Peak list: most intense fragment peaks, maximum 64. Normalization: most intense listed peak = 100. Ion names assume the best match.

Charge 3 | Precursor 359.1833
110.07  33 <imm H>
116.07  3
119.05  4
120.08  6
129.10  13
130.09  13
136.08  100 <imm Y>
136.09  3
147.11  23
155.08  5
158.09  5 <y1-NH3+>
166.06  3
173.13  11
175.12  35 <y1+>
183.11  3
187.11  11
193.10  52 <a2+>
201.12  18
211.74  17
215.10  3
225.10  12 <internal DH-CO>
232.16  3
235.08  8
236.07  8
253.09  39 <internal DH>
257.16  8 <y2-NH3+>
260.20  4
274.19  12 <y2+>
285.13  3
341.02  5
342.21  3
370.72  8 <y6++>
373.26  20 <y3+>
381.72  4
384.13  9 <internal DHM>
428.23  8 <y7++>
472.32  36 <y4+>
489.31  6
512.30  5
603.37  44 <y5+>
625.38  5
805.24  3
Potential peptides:
#1 GYDHMVVVR	0.99
Monoisotopic mass: 1074.5280 Da | Precursor error: +0.0 ppm | Matched intensity: 69% | Bonds covered: 7 of 8 | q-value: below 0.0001 | Organism: Bacillus subtilis | Neutral mass: 1074.528 Da | Stretches of unproven order: G1-Y2

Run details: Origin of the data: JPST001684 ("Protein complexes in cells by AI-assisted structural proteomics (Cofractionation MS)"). The sample is from Bacillus subtilis subsp. subtilis str. 168. The sample: strain: 168. Proteins were proteolysed with trypsin. Instrument: Q Exactive.